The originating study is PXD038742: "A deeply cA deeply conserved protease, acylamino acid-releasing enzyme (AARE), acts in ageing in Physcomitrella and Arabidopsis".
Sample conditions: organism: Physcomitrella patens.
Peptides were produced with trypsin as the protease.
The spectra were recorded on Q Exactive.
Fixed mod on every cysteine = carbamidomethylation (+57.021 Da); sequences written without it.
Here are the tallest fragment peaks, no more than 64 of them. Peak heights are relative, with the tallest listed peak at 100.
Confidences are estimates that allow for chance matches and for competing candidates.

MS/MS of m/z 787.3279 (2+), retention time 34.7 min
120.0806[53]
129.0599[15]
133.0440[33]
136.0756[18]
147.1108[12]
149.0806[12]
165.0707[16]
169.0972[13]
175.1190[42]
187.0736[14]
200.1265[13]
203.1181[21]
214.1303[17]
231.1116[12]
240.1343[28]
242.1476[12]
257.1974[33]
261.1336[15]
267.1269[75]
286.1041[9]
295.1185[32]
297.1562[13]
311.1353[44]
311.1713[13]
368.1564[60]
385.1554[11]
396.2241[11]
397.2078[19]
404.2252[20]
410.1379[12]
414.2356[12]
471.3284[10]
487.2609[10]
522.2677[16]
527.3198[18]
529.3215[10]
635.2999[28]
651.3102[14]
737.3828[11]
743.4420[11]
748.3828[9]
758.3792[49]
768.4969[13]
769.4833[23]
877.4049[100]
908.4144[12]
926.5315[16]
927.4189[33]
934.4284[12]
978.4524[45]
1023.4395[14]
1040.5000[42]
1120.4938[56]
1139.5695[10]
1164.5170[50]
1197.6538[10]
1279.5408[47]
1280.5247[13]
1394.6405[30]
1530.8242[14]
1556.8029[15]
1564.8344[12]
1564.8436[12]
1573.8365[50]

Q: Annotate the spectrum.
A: {"imm F": 120.0806, "y1": 175.1190, "b2-CH4SO": 231.1116, "b3": 410.1379, "y4": 522.2677, "y5": 651.3102, "y7": 877.4049, "y8": 978.4524, "y10": 1164.5170, "y11": 1279.5408}

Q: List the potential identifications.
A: M(ox)FDGETPEEFAER (99%)
Another precursor seems to contribute: FFCPDCISQSGEK [z=2] - y6 635.2999, y7 748.3828, y8 908.4144, y9 1023.4395, y10 1120.4938, y11 1280.5247